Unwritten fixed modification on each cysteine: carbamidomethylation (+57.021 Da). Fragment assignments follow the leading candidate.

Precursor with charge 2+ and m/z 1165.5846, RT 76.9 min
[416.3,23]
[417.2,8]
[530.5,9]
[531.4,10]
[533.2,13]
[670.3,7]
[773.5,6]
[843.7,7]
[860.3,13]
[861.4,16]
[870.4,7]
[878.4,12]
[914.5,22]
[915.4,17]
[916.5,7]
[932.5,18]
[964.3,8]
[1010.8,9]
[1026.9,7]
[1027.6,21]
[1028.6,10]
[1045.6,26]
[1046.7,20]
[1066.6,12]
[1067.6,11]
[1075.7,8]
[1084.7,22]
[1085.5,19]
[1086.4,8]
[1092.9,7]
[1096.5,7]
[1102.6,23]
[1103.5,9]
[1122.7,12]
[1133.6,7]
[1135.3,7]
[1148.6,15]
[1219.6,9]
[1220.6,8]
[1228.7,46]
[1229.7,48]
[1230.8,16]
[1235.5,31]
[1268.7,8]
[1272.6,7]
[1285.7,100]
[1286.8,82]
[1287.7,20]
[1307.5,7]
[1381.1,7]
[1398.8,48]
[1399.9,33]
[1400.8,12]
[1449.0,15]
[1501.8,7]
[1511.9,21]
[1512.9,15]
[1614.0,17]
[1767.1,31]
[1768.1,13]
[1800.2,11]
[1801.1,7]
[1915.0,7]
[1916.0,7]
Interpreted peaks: y4+ = 416.3, y5+ +D = 531.4, y12+ = 1228.7, y13+ +G = 1285.7, y14+ +L = 1398.8, y15+ +I = 1511.9, b8+ = 932.5, b9+ +L = 1045.6, b10+ +G = 1102.6, b18+ = 1915.0, y13-NH3+ = 1268.7, b8-H2O+ = 914.5, b9-H2O+ = 1027.6, b10-H2O+ = 1084.7, b9-H2O+ isotope = 1028.6, b9+ isotope = 1046.7, b10-H2O+ isotope = 1085.5, b10+ isotope = 1103.5, y13+ isotope = 1286.8, y14+ isotope = 1399.9, y15+ isotope = 1512.9, b18+ isotope = 1916.0
Top candidate: TSDLDWTILGPGTLTLDDPSGR (confidence 90%)
Mass error: +4.7 ppm
Intensity explained: 54%
Bonds covered: 6 of 21
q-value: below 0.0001
Neutral mass: 2329.155 Da
Order not fixed by the main ion series: T1-T7, P11-D17, P19-R22

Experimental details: This sample is of Cutibacterium granulosum DSM 20700 origin. Proteolytic enzyme: trypsin. Spectra were acquired by CID fragmentation; the instrument was Orbitrap Fusion Lumos. Expect fragment mass errors of up to 0.5 m/z.